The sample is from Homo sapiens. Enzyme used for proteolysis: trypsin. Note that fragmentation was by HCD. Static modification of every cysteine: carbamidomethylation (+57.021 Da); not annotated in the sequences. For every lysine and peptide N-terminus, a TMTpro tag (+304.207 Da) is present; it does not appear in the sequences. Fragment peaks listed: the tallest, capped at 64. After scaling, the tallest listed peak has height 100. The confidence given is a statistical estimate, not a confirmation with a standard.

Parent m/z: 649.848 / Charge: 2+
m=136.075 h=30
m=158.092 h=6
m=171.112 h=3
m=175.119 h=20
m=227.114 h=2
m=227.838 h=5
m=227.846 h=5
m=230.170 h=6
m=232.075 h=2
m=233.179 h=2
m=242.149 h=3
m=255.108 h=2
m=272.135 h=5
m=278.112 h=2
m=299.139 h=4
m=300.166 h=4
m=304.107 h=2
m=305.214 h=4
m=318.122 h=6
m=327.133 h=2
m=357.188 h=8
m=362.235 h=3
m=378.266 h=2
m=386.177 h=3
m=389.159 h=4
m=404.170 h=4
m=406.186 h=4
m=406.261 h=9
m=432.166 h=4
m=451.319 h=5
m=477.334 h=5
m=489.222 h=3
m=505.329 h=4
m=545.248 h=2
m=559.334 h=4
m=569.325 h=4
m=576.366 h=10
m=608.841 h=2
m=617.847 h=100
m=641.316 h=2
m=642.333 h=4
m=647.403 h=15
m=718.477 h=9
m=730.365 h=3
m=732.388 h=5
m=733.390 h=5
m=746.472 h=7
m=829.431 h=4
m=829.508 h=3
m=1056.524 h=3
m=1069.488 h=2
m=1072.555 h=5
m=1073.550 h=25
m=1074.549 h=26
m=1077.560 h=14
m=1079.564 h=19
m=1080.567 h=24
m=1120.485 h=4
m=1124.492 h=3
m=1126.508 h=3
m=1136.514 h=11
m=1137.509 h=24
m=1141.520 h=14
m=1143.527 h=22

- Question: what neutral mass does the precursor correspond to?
  First m/z − 1.00728, then × 2: 1297.681 Da.

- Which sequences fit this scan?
  TVAAVM[Oxidation]ACR
Match confidence: firm

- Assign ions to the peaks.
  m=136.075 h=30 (unassigned)
m=158.092 h=6 (y1-NH3+)
m=171.112 h=3 (unassigned)
m=175.119 h=20 (y1+)
m=227.114 h=2 (unassigned)
m=227.838 h=5 (unassigned)
m=227.846 h=5 (unassigned)
m=230.170 h=6 (unassigned)
m=232.075 h=2 (unassigned)
m=233.179 h=2 (unassigned)
m=242.149 h=3 (unassigned)
m=255.108 h=2 (unassigned)
m=272.135 h=5 (unassigned)
m=278.112 h=2 (unassigned)
m=299.139 h=4 (unassigned)
m=300.166 h=4 (unassigned)
m=304.107 h=2 (unassigned)
m=305.214 h=4 (tag ion)
m=318.122 h=6 (y2-NH3+)
m=327.133 h=2 (unassigned)
m=357.188 h=8 (unassigned)
m=362.235 h=3 (unassigned)
m=378.266 h=2 (a1+)
m=386.177 h=3 (unassigned)
m=389.159 h=4 (y3-NH3+)
m=404.170 h=4 (unassigned)
m=406.186 h=4 (y3+)
m=406.261 h=9 (b1+)
m=432.166 h=4 (unassigned)
m=451.319 h=5 (unassigned)
m=477.334 h=5 (a2+)
m=489.222 h=3 (y4-CH4SO+)
m=505.329 h=4 (b2+)
m=545.248 h=2 (unassigned)
m=559.334 h=4 (unassigned)
m=569.325 h=4 (unassigned)
m=576.366 h=10 (b3+)
m=608.841 h=2 (unassigned)
m=617.847 h=100 (precursor-CH4SO++)
m=641.316 h=2 (unassigned)
m=642.333 h=4 (unassigned)
m=647.403 h=15 (b4+)
m=718.477 h=9 (a5+)
m=730.365 h=3 (y7-CH4SO+)
m=732.388 h=5 (unassigned)
m=733.390 h=5 (unassigned)
m=746.472 h=7 (b5+)
m=829.431 h=4 (y8-CH4SO+)
m=829.508 h=3 (b6-CH4SO+)
m=1056.524 h=3 (unassigned)
m=1069.488 h=2 (unassigned)
m=1072.555 h=5 (unassigned)
m=1073.550 h=25 (unassigned)
m=1074.549 h=26 (unassigned)
m=1077.560 h=14 (unassigned)
m=1079.564 h=19 (unassigned)
m=1080.567 h=24 (unassigned)
m=1120.485 h=4 (unassigned)
m=1124.492 h=3 (unassigned)
m=1126.508 h=3 (unassigned)
m=1136.514 h=11 (unassigned)
m=1137.509 h=24 (unassigned)
m=1141.520 h=14 (unassigned)
m=1143.527 h=22 (unassigned)

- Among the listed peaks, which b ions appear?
  b1, b2, b3, b4 and b5.

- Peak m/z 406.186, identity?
  At m/z 406.186 the ion is y3+, which denotes the last 3 residues (ACR), charge 1+.

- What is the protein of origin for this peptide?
  ER membrane protein complex subunit 1 (EMC1, Q8N766), residues 331 to 339.